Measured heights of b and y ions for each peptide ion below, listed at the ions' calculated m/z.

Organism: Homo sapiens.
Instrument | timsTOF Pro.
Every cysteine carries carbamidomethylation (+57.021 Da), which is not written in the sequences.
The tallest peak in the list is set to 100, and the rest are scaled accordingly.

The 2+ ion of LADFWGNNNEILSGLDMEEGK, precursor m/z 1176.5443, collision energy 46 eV
300.155	100	b3
447.224	49	b4
633.303	56	b5
690.325	46	b6
708.287	68	y6
878.392	52	y8
965.424	72	y9
1191.593	32	y11
1274.580	59	b11
1531.718	16	b14
1548.721	62	y14

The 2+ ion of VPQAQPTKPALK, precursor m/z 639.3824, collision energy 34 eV
396.224	74	b4
428.287	80	y4
524.283	100	b5
556.382	96	y5
754.482	23	y7
882.541	41	y8
953.578	66	y9
1178.689	79	y11

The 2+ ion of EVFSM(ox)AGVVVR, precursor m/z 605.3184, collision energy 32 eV
229.118	44	b2
274.187	30	y2
529.346	100	y5
600.383	20	y6
747.418	55	y7
834.450	44	y8
936.450	23	b9
981.519	63	y9
1080.587	32	y10

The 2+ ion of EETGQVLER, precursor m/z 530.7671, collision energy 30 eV
304.162	49	y2
360.140	35	b3
417.162	35	b4
417.246	53	y3
516.314	72	y4
545.220	43	b5
644.289	24	b6
644.373	91	y5
701.394	100	y6
802.442	81	y7
931.484	27	y8

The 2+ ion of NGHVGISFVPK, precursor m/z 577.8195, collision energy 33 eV
244.166	100	y2
309.131	72	b3
343.234	31	y3
408.199	30	b4
465.220	23	b5
490.302	7	y4
577.334	25	y5
578.305	57	b6
665.337	27	b7
690.419	14	y6
747.440	68	y7
812.405	70	b8
846.508	36	y8
911.473	34	b9
983.567	6	y9

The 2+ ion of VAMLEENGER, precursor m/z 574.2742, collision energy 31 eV
475.226	62	y4
604.269	60	y5
733.311	100	y6
787.365	63	b7
846.395	41	y7
977.436	82	y8
1048.473	57	y9

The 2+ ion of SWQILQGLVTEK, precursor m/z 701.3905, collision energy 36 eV
274.119	74	b2
402.177	88	b3
476.271	51	y4
515.261	36	b4
589.356	86	y5
646.377	100	y6
774.436	24	y7
887.520	49	y8
1000.604	38	y9
1128.662	57	y10

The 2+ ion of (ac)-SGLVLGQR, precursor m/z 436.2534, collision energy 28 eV
300.155	51	b3
360.199	70	y3
473.283	100	y4
572.352	52	y5
685.436	19	y6

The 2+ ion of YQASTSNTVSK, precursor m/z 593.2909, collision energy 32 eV
292.129	16	b2
333.213	15	y3
363.166	18	b3
434.261	15	y4
450.198	10	b4
548.304	11	y5
635.336	24	y6
638.278	8	b6
736.384	33	y7
752.321	7	b7
823.416	4	y8
853.369	4	b8
894.453	100	y9
1022.511	10	y10
1039.469	8	b10